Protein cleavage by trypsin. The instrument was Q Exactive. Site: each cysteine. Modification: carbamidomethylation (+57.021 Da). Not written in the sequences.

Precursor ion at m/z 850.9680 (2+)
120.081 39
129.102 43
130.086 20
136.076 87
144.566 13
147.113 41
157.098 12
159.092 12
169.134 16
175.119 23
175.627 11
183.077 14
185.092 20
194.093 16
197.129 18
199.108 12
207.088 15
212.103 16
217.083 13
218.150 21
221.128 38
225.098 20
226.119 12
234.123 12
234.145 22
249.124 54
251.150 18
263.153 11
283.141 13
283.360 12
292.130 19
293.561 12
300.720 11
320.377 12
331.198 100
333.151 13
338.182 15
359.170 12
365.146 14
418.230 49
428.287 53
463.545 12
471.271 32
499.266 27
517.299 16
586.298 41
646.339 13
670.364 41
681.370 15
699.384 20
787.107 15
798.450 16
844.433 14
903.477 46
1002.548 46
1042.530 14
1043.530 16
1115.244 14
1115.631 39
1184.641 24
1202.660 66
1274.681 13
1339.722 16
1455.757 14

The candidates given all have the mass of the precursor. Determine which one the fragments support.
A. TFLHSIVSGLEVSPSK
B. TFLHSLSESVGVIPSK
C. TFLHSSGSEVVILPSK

Option: A; peptide: TFLHSIVSGLEVSPSK. Matched b and y ion counts: 18 for A, 12 for B and 10 for C.

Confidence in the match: 99%
Fragment ions: y1 147.11; y2 234.15; y3 331.20; y4 418.23; y5 517.30; y6 646.34; y9 903.48; y10 1002.55; y11 1115.63; y12 1202.66; y13 1339.72; y13++ 670.36; b2 249.12; b4 499.27; b5 586.30; b6 699.38; b7 798.45; b11 1184.64; y1-H2O 129.10; y1-NH3 130.09; b6-H2O 681.37; a2 221.13; a4 471.27; internal SP-CO 157.10; internal SP 185.09; internal HS-H2O 207.09; internal HS 225.10; internal LH 251.15; internal LHS 338.18; immonium F 120.08